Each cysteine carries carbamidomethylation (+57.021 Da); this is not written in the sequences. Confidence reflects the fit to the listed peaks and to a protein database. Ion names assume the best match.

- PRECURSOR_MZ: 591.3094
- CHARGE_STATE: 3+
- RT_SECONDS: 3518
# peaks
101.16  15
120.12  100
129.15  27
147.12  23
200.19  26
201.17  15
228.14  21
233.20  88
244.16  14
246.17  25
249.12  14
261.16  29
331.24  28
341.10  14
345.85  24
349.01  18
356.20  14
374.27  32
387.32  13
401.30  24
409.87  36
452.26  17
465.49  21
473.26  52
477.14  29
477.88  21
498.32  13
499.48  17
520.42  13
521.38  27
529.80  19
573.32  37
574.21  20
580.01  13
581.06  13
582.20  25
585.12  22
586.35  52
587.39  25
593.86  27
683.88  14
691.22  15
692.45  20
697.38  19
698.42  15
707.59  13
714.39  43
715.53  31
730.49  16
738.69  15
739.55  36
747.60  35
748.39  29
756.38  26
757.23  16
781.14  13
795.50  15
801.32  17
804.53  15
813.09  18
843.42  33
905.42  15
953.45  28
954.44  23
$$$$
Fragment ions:
* 147.12 = y1
* 246.17 = y2
* 374.27 = y3
* 473.26 = y4
* 586.35 = y5
* 714.39 = y6
* 843.42 = y7
* 692.45 = y11++
* 756.38 = y12++
* 813.09 = y13++
* 261.16 = b2
* 801.32 = b6
* 401.30 = b6++
* 465.49 = b7++
* 529.80 = b8++
* 593.86 = b9++
* 228.14 = y2-H2O
* 356.20 = y3-H2O
* 697.38 = y6-NH3
* 233.20 = a2
* 120.12 = imm(F)
* 587.39 = y5 M+1
Potential peptides: {"FLQHM(ox)QQEQIVQVK": "99%"}
Formula: C78H126N22O23S | Error: -1.3 ppm | Bond coverage: 11 of 13 | Source protein: Eukaryotic translation initiation factor 2D (Eif2d, Q61211) | Observed mass: 1770.906 Da | Stretches of unproven order: H4-Q6

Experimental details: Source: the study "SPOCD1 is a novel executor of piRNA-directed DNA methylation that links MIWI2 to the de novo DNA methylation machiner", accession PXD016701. Source organism: Mus musculus. Sample details: material: foetal testis; time: embryonic day 16.5; genotype: wild type; treatment: benzonase; extract: anti-HA immunoprecipitation. Enzyme: trypsin. Data were collected with HCD fragmentation on Orbitrap Fusion Lumos. Fragment m/z values are accurate only to about 0.5.